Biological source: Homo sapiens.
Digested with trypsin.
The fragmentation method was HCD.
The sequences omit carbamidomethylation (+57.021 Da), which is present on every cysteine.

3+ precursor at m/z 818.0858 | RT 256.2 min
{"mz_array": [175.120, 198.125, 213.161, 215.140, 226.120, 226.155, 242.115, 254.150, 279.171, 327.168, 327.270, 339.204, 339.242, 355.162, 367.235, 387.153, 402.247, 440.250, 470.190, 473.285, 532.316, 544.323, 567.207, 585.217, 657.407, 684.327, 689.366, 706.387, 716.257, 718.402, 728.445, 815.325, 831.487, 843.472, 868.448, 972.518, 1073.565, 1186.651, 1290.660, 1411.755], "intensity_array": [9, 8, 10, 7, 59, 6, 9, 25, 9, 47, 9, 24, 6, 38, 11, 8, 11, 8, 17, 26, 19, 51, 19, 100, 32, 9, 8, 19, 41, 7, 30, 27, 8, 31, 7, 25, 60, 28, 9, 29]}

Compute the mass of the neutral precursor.
Mass (neutral) 2451.236 Da, computed as (m/z − 1.00728) × 3.

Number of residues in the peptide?
A total of 23 residues.

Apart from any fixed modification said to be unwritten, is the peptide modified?
Yes. The peptide carries the following: cyclisation to pyroglutamate on the N-terminus.

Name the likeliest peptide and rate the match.
(pyro)-QSGVDDMVLLPQITEDAIAANLR (confidence 99%)

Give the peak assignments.
| m/z | ion |
|---|---|
| 585.217 | b6 |
| 1073.565 | y10 |
| 226.120 | internal PQ |
| 544.323 | y5 |
| 327.168 | a4 |
| 716.257 | b7 |
| 355.162 | b4 |
| 657.407 | y6 |
| 843.472 | y8 |
| 728.445 | y7 |
| 1411.755 | y13 |
| 1186.651 | y11 |
| 815.325 | b8 |
| 473.285 | y4 |
| 972.518 | y9 |
| 339.204 | internal LPQ |
| 706.387 | y13++ |
| 567.207 | b6-H2O |
| 470.190 | b5 |
| 402.247 | y3 |
| 213.161 | internal VL |
| 175.120 | y1 |
| 684.327 | internal PQITED |
| 198.125 | internal PQ-CO |
| 387.153 | internal GVDD |
| 440.250 | internal PQIT |
| 215.140 | internal IT |